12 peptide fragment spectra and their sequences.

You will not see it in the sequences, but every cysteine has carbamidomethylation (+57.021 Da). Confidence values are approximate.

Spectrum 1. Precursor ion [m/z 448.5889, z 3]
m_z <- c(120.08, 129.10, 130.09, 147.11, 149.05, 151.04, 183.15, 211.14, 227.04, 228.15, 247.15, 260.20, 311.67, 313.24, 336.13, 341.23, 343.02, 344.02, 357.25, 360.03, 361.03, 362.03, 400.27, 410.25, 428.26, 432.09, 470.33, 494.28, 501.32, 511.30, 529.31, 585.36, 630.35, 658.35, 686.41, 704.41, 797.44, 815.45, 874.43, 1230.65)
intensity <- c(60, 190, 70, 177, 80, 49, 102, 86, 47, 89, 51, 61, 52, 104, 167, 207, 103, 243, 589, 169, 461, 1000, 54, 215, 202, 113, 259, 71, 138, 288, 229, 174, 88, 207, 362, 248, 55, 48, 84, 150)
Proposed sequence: RALSTETDLPLK (99%)
Formula: C58H102N16O20; Cleavages seen: 10 of 11; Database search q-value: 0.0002; Neutral mass: 1342.745 Da; Order taken from the database: R1-A2
Peak assignments: 357.25 y(3); 686.41 y(6); 511.30 b(5)-H2O; 470.33 y(4); 529.31 b(5); 410.25 b(4)-H2O; 658.35 b(6); 341.23 b(3); 428.26 b(4); 129.10 y(1)-H2O; 147.11 y(1); 585.36 y(5); 501.32 a(5); 313.24 a(3); 183.15 int LP-CO; 228.15 b(2); 630.35 a(6); 211.14 int LP; 874.43 b(8); 130.09 y(1)-NH3; 260.20 y(2); 797.44 y(7)-H2O; 400.27 a(4); 815.45 y(7)

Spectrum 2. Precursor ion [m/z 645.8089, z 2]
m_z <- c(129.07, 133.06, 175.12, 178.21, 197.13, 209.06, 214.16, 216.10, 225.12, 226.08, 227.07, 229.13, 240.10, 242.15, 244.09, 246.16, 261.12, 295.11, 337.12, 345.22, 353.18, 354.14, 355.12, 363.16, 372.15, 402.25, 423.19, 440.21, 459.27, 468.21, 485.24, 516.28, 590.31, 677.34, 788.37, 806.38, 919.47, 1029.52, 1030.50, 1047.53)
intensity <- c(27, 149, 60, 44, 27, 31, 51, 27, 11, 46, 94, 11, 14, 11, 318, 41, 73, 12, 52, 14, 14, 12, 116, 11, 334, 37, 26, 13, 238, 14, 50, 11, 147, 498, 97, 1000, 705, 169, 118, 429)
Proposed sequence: DQQIESMGGVAR (99%)
Formula: C51H87N17O20S; Cleavages seen: 10 of 11; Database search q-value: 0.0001; Neutral mass: 1289.603 Da; Order taken from the database: D1-Q2
Peak assignments: 806.38 y(8); 919.47 y(9); 677.34 y(7); 1047.53 y(10); 372.15 b(3); 244.09 b(2); 459.27 y(5); 1029.52 y(10)-H2O; 590.31 y(6); 1030.50 y(10)-NH3; 355.12 b(3)-NH3; 788.37 y(8)-H2O; 227.07 b(2)-NH3; 175.12 y(1); 214.16 int QI-CO; 485.24 b(4); 226.08 b(2)-H2O; 246.16 y(2); 402.25 y(4); 216.10 a(2); 468.21 b(4)-NH3; 345.22 y(3); 354.14 b(3)-H2O; 229.13 y(2)-NH3; 242.15 int QI

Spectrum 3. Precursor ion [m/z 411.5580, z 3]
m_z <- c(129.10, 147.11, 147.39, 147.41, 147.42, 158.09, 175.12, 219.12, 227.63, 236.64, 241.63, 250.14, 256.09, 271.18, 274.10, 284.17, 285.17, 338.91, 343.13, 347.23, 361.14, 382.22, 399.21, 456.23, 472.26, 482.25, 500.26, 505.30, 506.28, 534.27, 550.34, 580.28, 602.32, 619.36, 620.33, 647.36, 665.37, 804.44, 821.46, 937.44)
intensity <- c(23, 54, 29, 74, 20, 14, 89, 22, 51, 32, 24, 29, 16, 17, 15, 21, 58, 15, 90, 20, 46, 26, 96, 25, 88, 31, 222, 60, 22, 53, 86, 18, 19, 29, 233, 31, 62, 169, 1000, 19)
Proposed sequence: RQNTIDSASIK (99%)
Formula: C50H89N17O19; Cleavages seen: 7 of 10; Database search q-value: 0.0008; Neutral mass: 1231.652 Da; Order taken from the database: R1-Q2, S7-A8, S9-I10
Peak assignments: 620.33 y(6); 500.26 b(4); 399.21 b(3); 472.26 a(4); 505.30 y(5); 285.17 b(2); 147.11 y(1); 361.14 int DSAS; 482.25 b(4)-H2O; 241.63 b(4)-H2O++; 129.10 y(1)-H2O; 347.23 y(3); 602.32 y(6)-H2O; 256.09 int DSA-H2O; 274.10 int DSA

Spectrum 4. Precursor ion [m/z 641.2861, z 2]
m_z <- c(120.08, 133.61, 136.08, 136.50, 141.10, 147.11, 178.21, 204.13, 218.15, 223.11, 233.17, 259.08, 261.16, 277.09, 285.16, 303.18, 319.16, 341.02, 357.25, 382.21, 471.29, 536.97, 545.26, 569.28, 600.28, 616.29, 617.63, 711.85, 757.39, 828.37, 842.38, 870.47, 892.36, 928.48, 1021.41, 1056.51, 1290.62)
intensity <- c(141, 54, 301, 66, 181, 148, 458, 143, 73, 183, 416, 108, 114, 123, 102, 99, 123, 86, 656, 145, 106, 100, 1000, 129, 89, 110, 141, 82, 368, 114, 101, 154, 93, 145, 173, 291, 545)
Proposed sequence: IFEM[+15.9949]EAPEDGK (99%)
Formula: C55H84N12O21S; Cleavages seen: 7 of 10; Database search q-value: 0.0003; Neutral mass: 1280.558 Da; Order taken from the database: I1-F2, M4-E5, P7-E8
Peak assignments: 545.26 y(5); 233.17 a(2); 1021.41 y(9); 147.11 y(1); 204.13 y(2); 120.08 Imm-F; 319.16 y(3); 261.16 b(2); 828.37 y(8)-CH4SO; 616.29 y(6); 892.36 y(8)

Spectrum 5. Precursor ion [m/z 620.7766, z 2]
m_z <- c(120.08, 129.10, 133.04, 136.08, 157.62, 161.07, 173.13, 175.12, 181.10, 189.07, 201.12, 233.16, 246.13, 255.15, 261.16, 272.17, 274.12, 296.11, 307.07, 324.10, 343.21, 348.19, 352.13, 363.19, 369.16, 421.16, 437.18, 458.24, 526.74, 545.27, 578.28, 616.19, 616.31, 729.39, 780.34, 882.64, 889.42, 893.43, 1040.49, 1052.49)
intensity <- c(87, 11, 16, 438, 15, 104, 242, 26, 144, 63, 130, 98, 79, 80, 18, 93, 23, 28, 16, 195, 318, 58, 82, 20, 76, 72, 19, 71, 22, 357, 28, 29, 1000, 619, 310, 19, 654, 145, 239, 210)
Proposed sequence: GMYCIASDAPR (99%)
Formula: C51H81N15O17S2; Cleavages seen: 9 of 10; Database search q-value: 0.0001; Neutral mass: 1239.539 Da; Order taken from the database: G1-M2
Peak assignments: 616.31 y(6); 889.42 y(8); 729.39 y(7); 136.08 Imm-Y; 545.27 y(5); 343.21 y(3); 1052.49 y(9); 324.10 int YC; 161.07 a(2); 272.17 y(2); 352.13 b(3); 255.15 y(2)-NH3; 246.13 int CI-CO; 458.24 y(4); 189.07 b(2); 296.11 int YC-CO; 175.12 y(1); 274.12 int CI; 526.74 y(9)++; 437.18 int YCI; 133.04 Imm-C(cam)

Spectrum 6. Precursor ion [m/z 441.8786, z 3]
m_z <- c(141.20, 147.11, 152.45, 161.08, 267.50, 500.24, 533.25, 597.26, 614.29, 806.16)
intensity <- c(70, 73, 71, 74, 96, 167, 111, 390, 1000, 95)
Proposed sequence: LRDDNISM[+15.9949]SEK (90%)
Formula: C52H90N16O22S; Cleavages seen: 4 of 10; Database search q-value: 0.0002; Neutral mass: 1322.614 Da; Order taken from the database: L1-D4, S7-E10
Peak assignments: 614.29 b(5); 597.26 y(5); 500.24 b(4); 533.25 y(5)-CH4SO; 147.11 y(1)

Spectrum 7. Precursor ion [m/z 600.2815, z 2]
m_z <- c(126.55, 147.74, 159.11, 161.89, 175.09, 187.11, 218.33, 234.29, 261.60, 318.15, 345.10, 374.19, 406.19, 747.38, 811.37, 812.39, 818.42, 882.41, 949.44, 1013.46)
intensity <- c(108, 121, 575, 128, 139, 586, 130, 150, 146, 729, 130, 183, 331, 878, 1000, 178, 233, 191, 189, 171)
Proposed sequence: SVMAPTYM[+15.9949]QR (90%)
Formula: C50H82N14O16S2; Cleavages seen: 3 of 9; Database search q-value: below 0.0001; Neutral mass: 1198.548 Da; Order taken from the database: S1-V2, P5-R10
Peak assignments: 811.37 y(6); 747.38 y(6)-CH4SO; 318.15 b(3); 187.11 b(2); 159.11 a(2); 406.19 y(6)++; 882.41 y(7); 374.19 y(6)-CH4SO++; 1013.46 y(8)

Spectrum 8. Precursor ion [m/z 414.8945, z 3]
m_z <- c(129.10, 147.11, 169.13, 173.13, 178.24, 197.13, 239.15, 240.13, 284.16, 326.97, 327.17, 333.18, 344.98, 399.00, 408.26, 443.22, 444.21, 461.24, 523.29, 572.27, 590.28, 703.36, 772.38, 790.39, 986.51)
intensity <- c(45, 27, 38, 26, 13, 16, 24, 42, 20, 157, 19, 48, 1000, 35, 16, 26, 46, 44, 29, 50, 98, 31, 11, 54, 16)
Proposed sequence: QKPVSLEQGEK (99%)
Formula: C53H91N15O19; Cleavages seen: 7 of 10; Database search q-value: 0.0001; Neutral mass: 1241.662 Da; Order taken from the database: Q1-K2, P3-V4, G9-E10
Peak assignments: 590.28 y(5); 790.39 y(7); 572.27 y(5)-H2O; 333.18 y(3); 444.21 y(4)-NH3; 129.10 y(1)-H2O; 461.24 y(4); 240.13 b(2)-NH3; 703.36 y(6); 523.29 b(5)-NH3; 147.11 y(1); 443.22 y(4)-H2O; 239.15 b(2)-H2O; 284.16 int PVS; 986.51 y(9); 772.38 y(7)-H2O

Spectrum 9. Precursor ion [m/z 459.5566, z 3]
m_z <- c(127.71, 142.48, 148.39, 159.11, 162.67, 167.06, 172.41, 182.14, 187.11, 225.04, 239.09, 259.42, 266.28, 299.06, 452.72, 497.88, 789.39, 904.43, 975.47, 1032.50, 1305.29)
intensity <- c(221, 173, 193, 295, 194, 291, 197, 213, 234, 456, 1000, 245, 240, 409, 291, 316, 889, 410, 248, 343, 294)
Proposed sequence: VSGTGADGGTHVYR (90%)
Formula: C57H89N19O21; Cleavages seen: 4 of 13; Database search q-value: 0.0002; Neutral mass: 1375.648 Da; Order taken from the database: V1-S2, G3-T4, D7-R14
Peak assignments: 904.43 y(8); 1032.50 y(10); 159.11 a(2); 452.72 y(8)++; 975.47 y(9); 187.11 b(2)

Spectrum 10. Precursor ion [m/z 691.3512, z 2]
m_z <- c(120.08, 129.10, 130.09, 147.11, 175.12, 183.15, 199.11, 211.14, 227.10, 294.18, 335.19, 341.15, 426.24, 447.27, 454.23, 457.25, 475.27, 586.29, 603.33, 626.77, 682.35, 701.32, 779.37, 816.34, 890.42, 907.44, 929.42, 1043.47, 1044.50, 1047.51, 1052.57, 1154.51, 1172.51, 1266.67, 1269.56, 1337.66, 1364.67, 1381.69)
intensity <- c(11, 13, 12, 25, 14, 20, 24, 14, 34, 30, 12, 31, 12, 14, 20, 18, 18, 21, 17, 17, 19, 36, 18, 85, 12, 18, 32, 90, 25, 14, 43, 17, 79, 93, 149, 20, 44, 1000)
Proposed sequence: [-17.0265]-QLLHQLESDTSK (90%)
Formula: C59H96N16O22; Cleavages seen: 5 of 11; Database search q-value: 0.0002; Neutral mass: 1380.688 Da; Order taken from the database: Q1-L3, L6-D9, T10-S11
Peak assignments: 1381.69 precursor; 147.11 y(1); 1044.50 y(9); 682.35 precursor-H2O++; 907.44 y(8); 475.27 b(4); 603.33 b(5); 447.27 a(4); 1047.51 b(9); 129.10 y(1)-H2O; 130.09 y(1)-NH3; 890.42 y(8)-NH3; 335.19 y(3)

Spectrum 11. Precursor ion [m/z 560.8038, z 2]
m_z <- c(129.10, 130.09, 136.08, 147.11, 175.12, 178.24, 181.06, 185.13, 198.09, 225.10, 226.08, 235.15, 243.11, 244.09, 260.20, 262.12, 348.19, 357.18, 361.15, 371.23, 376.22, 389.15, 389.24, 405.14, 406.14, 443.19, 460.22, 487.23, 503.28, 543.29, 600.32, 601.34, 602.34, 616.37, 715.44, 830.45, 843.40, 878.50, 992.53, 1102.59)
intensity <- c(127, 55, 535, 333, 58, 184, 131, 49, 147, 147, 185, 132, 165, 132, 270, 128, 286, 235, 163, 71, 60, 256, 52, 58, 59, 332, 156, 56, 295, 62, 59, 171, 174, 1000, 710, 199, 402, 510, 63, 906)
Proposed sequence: QNYVLNEIK (99%)
Formula: C50H81N13O16; Cleavages seen: 8 of 8; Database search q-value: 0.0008; Neutral mass: 1119.593 Da; Order taken from the database: none
Peak assignments: 616.37 y(5); 715.44 y(6); 136.08 Imm-Y; 878.50 y(7); 843.40 b(7)-H2O; 147.11 y(1); 503.28 y(4); 260.20 y(2); 389.15 b(3)-NH3; 357.18 int LNE; 226.08 b(2)-NH3; 243.11 b(2); 225.10 b(2)-H2O; 244.09 int NE; 129.10 y(1)-H2O; 371.23 y(3)-H2O; 992.53 y(8); 376.22 int YVL; 600.32 b(5)-H2O; 487.23 b(4)-H2O; 130.09 y(1)-NH3; 389.24 y(3)

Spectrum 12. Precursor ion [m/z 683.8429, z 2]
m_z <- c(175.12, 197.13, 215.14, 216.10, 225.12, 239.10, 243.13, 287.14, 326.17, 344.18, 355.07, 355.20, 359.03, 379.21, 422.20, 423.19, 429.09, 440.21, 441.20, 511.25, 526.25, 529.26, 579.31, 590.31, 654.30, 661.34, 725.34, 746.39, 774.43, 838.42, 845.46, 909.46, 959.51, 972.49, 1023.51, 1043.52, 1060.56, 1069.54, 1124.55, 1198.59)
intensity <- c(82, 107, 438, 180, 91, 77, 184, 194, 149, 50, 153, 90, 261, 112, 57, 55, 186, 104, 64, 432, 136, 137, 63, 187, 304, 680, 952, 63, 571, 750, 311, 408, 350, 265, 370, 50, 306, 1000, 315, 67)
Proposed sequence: ELTNALAQM[+15.9949]GFR (99%)
Formula: C58H95N17O19S; Cleavages seen: 9 of 11; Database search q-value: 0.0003; Neutral mass: 1365.671 Da; Order taken from the database: E1-L2, G10-F11
Peak assignments: 725.34 y(6); 838.42 y(7); 661.34 y(6)-CH4SO; 774.43 y(7)-CH4SO; 215.14 a(2); 511.25 b(5)-H2O; 909.46 y(8); 1023.51 y(9); 959.51 y(9)-CH4SO; 1124.55 y(10); 845.46 y(8)-CH4SO; 1060.56 y(10)-CH4SO; 654.30 y(5); 287.14 int TNA; 590.31 y(5)-CH4SO; 243.13 b(2); 216.10 int TN; 326.17 b(3)-H2O; 529.26 b(5); 526.25 y(4); 379.21 y(3); 440.21 b(4)-H2O; 225.12 b(2)-H2O; 175.12 y(1); 441.20 b(4)-NH3; 344.18 b(3)

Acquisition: Species listed for the study: Spodoptera frugiperda and Trichoplusia ni. Proteolytic enzyme: trypsin. Processing: isotope clusters collapsed and converted to charge 1; other peaks left as measured.